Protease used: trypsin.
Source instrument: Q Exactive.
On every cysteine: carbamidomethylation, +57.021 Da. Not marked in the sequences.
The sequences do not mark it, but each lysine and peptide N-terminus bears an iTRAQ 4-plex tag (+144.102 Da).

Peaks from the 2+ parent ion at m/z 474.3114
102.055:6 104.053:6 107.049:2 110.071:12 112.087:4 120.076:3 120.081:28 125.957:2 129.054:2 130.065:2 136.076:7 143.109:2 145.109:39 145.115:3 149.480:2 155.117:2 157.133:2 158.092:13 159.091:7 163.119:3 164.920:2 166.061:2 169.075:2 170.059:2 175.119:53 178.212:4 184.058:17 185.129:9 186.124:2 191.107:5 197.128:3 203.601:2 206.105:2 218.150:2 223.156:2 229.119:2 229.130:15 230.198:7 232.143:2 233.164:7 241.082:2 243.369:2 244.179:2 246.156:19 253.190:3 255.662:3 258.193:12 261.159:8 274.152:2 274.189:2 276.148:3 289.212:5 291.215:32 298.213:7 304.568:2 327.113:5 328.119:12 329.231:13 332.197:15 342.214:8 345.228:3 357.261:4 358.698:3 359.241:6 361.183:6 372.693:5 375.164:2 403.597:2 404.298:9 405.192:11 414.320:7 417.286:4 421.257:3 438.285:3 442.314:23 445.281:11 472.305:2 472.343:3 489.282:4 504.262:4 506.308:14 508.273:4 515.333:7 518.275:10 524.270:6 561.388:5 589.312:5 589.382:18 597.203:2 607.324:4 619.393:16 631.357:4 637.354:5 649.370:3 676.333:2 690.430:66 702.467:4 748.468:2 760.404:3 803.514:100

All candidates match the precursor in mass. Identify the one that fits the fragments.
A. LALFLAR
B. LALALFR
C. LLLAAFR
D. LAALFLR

The answer is A. Matched b and y ions per candidate: 11 for A, 7 for B, 3 for C and 5 for D.

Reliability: confident, 99%
Peak labels:
175.119	y(1)
246.156	y(2)
359.241	y(3)
506.308	y(4)
619.393	y(5)
690.430	y(6)
258.193	b(1)
329.231	b(2)
442.314	b(3)
589.382	b(4)
702.467	b(5)
158.092	y(1)-17
229.130	y(2)-17
342.214	y(3)-17
489.282	y(4)-17
230.198	a(1)
414.320	a(3)
561.388	a(4)
332.197	internal-ALF
445.281	internal-ALFL
112.087	Imm-R-17
120.081	Imm-F
145.109	cleaved tag